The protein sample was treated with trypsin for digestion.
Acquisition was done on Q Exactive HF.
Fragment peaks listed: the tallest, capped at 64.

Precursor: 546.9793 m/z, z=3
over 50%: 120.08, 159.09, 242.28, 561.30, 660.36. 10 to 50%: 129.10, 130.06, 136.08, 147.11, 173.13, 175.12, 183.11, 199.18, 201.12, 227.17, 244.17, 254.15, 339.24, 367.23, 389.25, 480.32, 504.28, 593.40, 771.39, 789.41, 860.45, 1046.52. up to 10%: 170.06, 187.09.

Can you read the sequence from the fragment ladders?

The uncharged mass of the precursor at m/z 546.9793 (3+) is 1637.916 Da.

The y-ion series, read from the C-terminus, with a start of 19.018 (water plus a proton):
y1 175.12: +156.10 = R
y3 389.25: +214.13 = a gap, perhaps L/I + T
y4 504.28: +115.03 = D
y5 561.30: +57.02 = G
y6 660.36: +99.06 = V
y7 789.41: +129.05 = E
y8 860.45: +71.04 = A
y9 1046.52: +186.07 = W
What is left from the last y ion to MH+: 592.40 = an unassigned stretch

For the b series, read from the N-terminus and start from a proton (1.007):
b2 227.17: +226.16 = tentatively L/I + L/I
b? 480.32: +253.15 = a gap, perhaps P + R
b? 593.40: +113.08 = L/I

Sequence with mass gaps: <226.16><253.15>LWAEVGD<214.13>R. Each L may be isoleucine.

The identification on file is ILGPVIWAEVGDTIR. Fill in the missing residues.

226.16 = IL (calculated 226.168)
253.15 = GPV (calculated 253.143)
214.13 = TI (calculated 214.132)
Whole peptide: calculated 1637.914 Da, measured 1637.916.

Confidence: firm, 99%
Labelled peaks: 175.12 [y1], 389.25 [y3], 504.28 [y4], 561.30 [y5], 660.36 [y6], 789.41 [y7], 860.45 [y8], 1046.52 [y9], 227.17 [b2], 480.32 [b5], 593.40 [b6], 771.39 [y7-H2O], 199.18 [a2], 254.15 [GPV internal], 367.23 [LGPV internal], 159.09 [imm W]